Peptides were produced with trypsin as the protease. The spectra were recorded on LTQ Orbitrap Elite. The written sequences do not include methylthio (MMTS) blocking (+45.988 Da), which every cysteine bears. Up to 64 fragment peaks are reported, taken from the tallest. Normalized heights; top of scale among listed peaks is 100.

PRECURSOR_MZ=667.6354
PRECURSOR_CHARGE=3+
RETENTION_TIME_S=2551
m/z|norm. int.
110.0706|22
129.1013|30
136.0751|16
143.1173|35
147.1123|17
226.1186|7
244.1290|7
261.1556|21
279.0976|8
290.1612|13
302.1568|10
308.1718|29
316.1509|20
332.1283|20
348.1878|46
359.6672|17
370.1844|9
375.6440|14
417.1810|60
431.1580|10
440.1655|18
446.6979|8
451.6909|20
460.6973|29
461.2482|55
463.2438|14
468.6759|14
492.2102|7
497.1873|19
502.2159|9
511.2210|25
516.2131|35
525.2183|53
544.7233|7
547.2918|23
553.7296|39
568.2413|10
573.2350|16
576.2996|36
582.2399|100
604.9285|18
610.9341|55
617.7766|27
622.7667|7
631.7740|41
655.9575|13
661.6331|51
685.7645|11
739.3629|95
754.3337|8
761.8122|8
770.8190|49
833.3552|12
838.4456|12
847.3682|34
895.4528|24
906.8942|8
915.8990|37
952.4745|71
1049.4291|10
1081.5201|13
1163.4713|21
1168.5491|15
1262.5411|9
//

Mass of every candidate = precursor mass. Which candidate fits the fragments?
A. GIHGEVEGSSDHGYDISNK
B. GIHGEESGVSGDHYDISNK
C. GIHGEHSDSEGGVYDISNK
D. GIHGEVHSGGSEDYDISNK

C
b and y ions matched in the spectrum: 13 for A, 14 for B, 27 for C and 14 for D.

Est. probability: 99%
Explained peaks: 110.07 = immonium H, 129.10 = y1-H2O+, 136.08 = immonium Y, 143.12 = a2+, 147.11 = y1+, 244.13 = y2-NH3+, 261.16 = y2+, 279.10 = internal YD, 290.16 = b3-H2O+, 308.17 = b3+, 316.15 = b6++, 348.19 = y3+, 359.67 = b7++, 370.18 = y6++, 417.18 = b8++, 451.69 = b9-H2O++, 460.70 = b9++, 516.21 = b10-H2O++, 525.22 = b10++, 544.72 = b11-H2O++, 553.73 = b11++, 573.24 = b12-H2O++, 576.30 = y5+, 582.24 = b12++, 610.93 = y17+++, 622.77 = b13-H2O++, 631.77 = b13++, 661.63 = precursor-H2O+++, 739.36 = y6+, 754.33 = y14++, 761.81 = b15-H2O++, 770.82 = b15++, 833.36 = b8+, 847.37 = y16++, 895.45 = y8+, 906.89 = y17-H2O++, 915.90 = y17++, 952.47 = y9+, 1049.43 = b10+, 1081.52 = y10+, 1163.47 = b12+, 1168.55 = y11+, 1262.54 = b13+